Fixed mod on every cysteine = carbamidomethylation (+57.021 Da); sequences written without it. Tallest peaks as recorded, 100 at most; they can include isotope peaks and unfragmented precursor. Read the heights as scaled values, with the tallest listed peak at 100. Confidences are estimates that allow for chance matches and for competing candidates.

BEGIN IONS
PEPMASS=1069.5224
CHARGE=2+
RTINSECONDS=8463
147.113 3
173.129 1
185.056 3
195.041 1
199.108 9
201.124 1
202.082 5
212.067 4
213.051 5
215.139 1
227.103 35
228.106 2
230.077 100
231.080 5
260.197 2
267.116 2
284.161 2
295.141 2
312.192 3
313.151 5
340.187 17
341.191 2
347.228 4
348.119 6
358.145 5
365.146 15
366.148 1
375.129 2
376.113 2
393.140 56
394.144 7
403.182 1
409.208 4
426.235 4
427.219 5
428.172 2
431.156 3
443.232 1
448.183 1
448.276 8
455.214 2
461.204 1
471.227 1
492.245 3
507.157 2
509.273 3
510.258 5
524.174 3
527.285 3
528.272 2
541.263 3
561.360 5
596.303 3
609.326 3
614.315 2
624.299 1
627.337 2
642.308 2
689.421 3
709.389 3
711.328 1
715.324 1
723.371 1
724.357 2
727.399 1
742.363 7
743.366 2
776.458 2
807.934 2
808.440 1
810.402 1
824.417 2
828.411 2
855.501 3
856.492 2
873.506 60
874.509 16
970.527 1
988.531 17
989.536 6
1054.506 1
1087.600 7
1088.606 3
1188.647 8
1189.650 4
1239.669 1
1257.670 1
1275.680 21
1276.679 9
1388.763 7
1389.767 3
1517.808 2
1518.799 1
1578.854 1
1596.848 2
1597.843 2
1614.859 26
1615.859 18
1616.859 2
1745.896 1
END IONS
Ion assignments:
m/z 147.113: y1
m/z 260.197: y2
m/z 347.228: y3
m/z 448.276: y4
m/z 561.360: y5
m/z 689.421: y6
m/z 776.458: y7
m/z 873.506: y8
m/z 988.531: y9
m/z 1087.600: y10
m/z 1188.647: y11
m/z 1275.680: y12
m/z 1388.763: y13
m/z 1517.808: y14
m/z 1614.859: y15
m/z 807.934: y15^2
m/z 1745.896: y16
m/z 230.077: b2
m/z 393.140: b3
m/z 855.501: y8-H2O
m/z 970.527: y9-H2O
m/z 1257.670: y12-H2O
m/z 1596.848: y15-H2O
m/z 212.067: b2-H2O
m/z 213.051: b2-NH3
m/z 375.129: b3-H2O
m/z 376.113: b3-NH3
m/z 507.157: b4-NH3
m/z 202.082: a2
m/z 365.146: a3
m/z 173.129: internal IS-CO
m/z 199.108: internal PE-CO
m/z 201.124: internal IS
m/z 215.139: internal LT
m/z 227.103: internal PE
m/z 295.141: internal PSQ-H2O
m/z 313.151: internal PSQ
m/z 340.187: internal PEI
m/z 358.145: internal MPE
m/z 403.182: internal STVD
m/z 426.235: internal PSQL
m/z 427.219: internal PEIS
m/z 471.227: internal MPEI
m/z 527.285: internal PSQLT
m/z 614.315: internal PSQLTS
m/z 627.337: internal PEISTV
m/z 228.106: internal PE+i
m/z 231.080: b2+i
m/z 341.191: internal PEI+i
m/z 366.148: a3+i
m/z 394.144: b3+i
m/z 808.440: y15^2+i
m/z 874.509: y8+i
m/z 989.536: y9+i
m/z 1088.606: y10+i
m/z 1189.650: y11+i
m/z 1276.679: y12+i
m/z 1389.767: y13+i
m/z 1518.799: y14+i
m/z 1597.843: y15-H2O+i
m/z 1615.859: y15+i
m/z 1616.859: y15+2i
Peptide matches:
1. DNYMPEISTVDPSQLTSIK (confidence 0.99)
Modifications: none | Molecular formula: C92H148N22O34S | Precursor mass error: +2.5 ppm | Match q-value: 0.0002

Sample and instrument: Organisms in this study: Caenorhabditis elegans and Homo sapiens. Protease for the digest: trypsin. Which instrument and fragmentation? Q Exactive HF and HCD.